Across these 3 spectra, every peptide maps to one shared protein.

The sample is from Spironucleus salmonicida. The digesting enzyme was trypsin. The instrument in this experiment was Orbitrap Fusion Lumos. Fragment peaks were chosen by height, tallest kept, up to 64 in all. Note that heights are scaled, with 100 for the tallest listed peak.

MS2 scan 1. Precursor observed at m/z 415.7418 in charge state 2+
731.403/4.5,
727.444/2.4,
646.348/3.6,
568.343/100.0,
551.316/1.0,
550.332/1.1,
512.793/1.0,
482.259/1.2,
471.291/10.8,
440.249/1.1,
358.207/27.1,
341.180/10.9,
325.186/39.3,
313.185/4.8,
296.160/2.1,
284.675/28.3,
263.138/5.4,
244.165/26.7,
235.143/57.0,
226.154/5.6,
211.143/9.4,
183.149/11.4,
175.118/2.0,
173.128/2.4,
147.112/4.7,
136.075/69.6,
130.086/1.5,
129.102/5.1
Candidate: VYPINPK (99%)
Assignments: 129.102 y1-H2O | 130.086 y1-NH3 | 136.075 imm. Y | 147.112 y1 | 183.149 int. PI-CO | 211.143 int. PI | 226.154 y2-H2O | 235.143 a2 | 244.165 y2 | 263.138 b2 | 284.675 y5++ | 325.186 int. PIN | 341.180 y3-NH3 | 358.207 y3 | 471.291 y4 | 551.316 y5-NH3 | 568.343 y5 | 731.403 y6

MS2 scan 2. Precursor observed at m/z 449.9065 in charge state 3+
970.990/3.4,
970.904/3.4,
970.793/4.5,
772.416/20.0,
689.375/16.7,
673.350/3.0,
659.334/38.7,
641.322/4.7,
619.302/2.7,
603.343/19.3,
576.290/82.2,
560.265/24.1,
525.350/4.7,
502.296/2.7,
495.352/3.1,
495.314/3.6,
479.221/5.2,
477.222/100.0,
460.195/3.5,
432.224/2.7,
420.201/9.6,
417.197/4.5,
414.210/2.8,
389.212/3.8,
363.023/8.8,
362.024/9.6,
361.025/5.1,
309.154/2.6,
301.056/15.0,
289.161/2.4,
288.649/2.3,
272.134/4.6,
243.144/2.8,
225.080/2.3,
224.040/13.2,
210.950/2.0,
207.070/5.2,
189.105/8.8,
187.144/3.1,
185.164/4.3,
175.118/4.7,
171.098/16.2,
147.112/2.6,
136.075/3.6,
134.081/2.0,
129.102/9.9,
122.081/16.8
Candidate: NKSTEVIVGMNR (99%)
Assignments: 175.118 y1 | 243.144 b2 | 272.134 y2-NH3 | 288.649 y5++ | 289.161 y2 | 417.197 int. STEV | 420.201 y3 | 460.195 y4-NH3 | 477.222 y4 | 560.265 b5 | 576.290 y5 | 641.322 b6-H2O | 659.334 b6 | 689.375 y6 | 772.416 b7

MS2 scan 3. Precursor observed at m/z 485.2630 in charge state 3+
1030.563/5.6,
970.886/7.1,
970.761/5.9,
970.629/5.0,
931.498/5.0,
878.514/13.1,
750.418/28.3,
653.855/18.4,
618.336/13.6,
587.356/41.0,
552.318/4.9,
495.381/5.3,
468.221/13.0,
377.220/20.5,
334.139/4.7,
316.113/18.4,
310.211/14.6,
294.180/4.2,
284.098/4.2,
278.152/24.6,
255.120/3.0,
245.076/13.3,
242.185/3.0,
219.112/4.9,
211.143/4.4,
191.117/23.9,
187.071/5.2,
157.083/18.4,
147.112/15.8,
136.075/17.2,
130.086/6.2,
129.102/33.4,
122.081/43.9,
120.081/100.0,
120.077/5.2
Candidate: FADELKYPIVMK (99%)
Assignments: 120.081 imm. F | 129.102 y1-H2O | 130.086 y1-NH3 | 136.075 imm. Y | 147.112 y1 | 187.071 int. AD | 191.117 a2 | 211.143 int. PI | 219.112 b2 | 242.185 int. LK | 245.076 int. DE | 278.152 y2 | 294.180 y5++ | 310.211 int. PIV | 316.113 int. ADE | 334.139 b3 | 377.220 y3 | 587.356 y5 | 618.336 y10++ | 653.855 y11++ | 750.418 y6 | 878.514 y7

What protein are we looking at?
Acetyl-CoA synthetase (SS50377_17557, K7R1J6).

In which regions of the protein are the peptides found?
VYPINPK (42-48), FADELKYPIVMK (526-537), NKSTEVIVGMNR (598-609).

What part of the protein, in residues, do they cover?
In residues: 31 of 713, or 4%.